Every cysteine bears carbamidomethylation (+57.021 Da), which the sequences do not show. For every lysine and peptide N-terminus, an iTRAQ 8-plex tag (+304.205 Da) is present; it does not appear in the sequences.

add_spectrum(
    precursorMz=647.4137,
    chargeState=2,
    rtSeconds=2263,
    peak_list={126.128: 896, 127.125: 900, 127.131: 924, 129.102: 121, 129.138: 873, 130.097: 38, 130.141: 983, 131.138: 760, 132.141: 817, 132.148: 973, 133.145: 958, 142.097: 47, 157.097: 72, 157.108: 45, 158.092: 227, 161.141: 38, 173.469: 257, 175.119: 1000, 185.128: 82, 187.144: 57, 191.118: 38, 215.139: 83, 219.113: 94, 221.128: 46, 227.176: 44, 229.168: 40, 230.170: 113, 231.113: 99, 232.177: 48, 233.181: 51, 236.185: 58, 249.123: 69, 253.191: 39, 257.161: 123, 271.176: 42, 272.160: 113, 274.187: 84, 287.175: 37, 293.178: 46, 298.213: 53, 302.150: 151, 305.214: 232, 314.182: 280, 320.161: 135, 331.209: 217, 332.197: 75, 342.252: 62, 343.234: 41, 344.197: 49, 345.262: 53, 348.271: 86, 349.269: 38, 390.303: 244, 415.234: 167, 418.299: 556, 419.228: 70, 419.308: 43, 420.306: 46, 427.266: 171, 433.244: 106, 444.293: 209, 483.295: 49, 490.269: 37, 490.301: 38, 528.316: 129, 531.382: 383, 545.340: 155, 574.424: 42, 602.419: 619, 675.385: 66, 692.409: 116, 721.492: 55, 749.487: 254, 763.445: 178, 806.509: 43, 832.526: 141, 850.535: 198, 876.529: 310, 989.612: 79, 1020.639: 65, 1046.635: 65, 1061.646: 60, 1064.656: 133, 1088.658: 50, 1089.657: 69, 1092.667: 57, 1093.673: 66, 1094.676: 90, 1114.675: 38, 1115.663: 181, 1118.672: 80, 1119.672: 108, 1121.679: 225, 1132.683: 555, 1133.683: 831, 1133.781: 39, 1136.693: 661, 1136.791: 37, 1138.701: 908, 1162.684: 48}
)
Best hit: LLAFTLGVR
Assignment confidence: 99%
Not ruled out: none
Modifications: only the fixed ones | Calculated monoisotopic mass: 1292.8123 Da | Error: +0.4 ppm | Matched intensity: 31% | Backbone bonds with an ion: 8 of 8 | Source protein: Elongation factor 1-alpha (TEF1, P02994) | Protein positions: 138-146 | Taxon: Saccharomyces cerevisiae | Stretches of unproven order: none
Fragment assignments:
  157.108 y1-H2O
  158.092 y1-NH3
  175.119 y1
  257.161 y2-NH3
  272.160 int. TLG
  274.187 y2
  302.150 int. AFT-H2O
  305.214 intact tag
  314.182 y3-NH3
  320.161 int. AFT
  331.209 y3
  332.197 int. LAF
  390.303 a1
  418.299 b1
  419.228 int. FTLG
  419.308 b1 isotope
  427.266 y4-NH3
  433.244 int. LAFT
  444.293 y4
  528.316 y5-NH3
  531.382 b2
  545.340 y5
  574.424 a3
  602.419 b3
  675.385 y6-NH3
  692.409 y6
  721.492 a4
  749.487 b4
  763.445 y7
  832.526 b5-H2O
  850.535 b5
  876.529 y8
  1020.639 b7

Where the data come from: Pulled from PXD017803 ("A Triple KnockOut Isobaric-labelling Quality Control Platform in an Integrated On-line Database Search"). The specimen is from Saccharomyces cerevisiae. Proteins were subjected to digestion with trypsin. Peptide fragmentation: HCD.